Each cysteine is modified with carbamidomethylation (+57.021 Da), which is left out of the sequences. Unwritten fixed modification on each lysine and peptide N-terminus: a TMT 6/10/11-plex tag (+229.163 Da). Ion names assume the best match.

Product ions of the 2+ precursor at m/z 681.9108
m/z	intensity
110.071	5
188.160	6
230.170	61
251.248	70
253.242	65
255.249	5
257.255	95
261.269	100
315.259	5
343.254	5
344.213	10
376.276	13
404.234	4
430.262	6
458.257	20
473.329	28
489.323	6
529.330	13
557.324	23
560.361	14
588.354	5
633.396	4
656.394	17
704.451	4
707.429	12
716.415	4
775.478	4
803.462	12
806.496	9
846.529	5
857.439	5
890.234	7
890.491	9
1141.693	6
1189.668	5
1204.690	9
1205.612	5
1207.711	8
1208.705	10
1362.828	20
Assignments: 230.170 tag ion, 344.213 b1, 376.276 y1, 430.262 a2, 458.257 b2, 473.329 y2, 529.330 a3, 557.324 b3, 560.361 y3, 656.394 b4, 707.429 y4, 803.462 b5, 806.496 y5, 890.491 b6
Sequence: NNVVFSPK
Match probability: 99%
Modifications: only the fixed ones; Chemical formula: C57[13C]8H105N13[15N]2O16; Calculated mass: 1361.8073 Da; Precursor error: -0.2 ppm; Intensity explained: 35%; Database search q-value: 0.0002; Source protein: Poly [ADP-ribose] polymerase (MGAL_10B032600, A0A8B6CYA7); Species: Mytilus galloprovincialis; Measured neutral mass: 1361.807 Da; Order not shown by the fragments: none
Looks chimeric with: SSIAAGLSAK [z=2] - 404.234 b2, 588.354 b4, 704.451 y5, 716.415 b6, 846.529 y7

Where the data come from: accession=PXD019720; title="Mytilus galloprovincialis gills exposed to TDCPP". The sample was prepared from Mytilus galloprovincialis. The sample: run type: fraction series; material: gills; mixed conditions: control, solvent control (acetone) and TDCPP 10 µg/L at 7 and 28 days; extract: high pH reversed-phase peptide fraction; fraction: fraction 7. The peptides come from proteins digested with trypsin. Acquisition was done on LTQ Orbitrap Elite.